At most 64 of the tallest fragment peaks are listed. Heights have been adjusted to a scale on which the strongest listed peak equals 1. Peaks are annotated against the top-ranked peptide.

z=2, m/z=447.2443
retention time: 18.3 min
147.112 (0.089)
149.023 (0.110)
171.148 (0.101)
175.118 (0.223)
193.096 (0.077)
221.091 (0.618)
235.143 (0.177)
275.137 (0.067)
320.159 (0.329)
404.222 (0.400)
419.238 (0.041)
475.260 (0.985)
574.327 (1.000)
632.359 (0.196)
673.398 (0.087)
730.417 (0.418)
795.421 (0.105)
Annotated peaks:
175.12 → y1
404.22 → y4
475.26 → y5
574.33 → y6
673.40 → y7
730.42 → y8
221.09 → b2
320.16 → b3
193.10 → a2
Proposed sequence: YGVVAGTAR
Conf.: high, 99%
Mods: none
Theoretical neutral mass: 892.4767 Da
Precursor error: -2.9 ppm
Backbone bonds with an ion: 6 of 8
Precursor neutral mass: 892.474 Da

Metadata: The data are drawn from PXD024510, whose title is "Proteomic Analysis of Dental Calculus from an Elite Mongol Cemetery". Sample details: organism: Homo sapiens; material: dental calculus (archaeological); extract: SP3 protein extraction, trypsin digest. Digestion of the proteins employed trypsin. Which instrument? Q Exactive.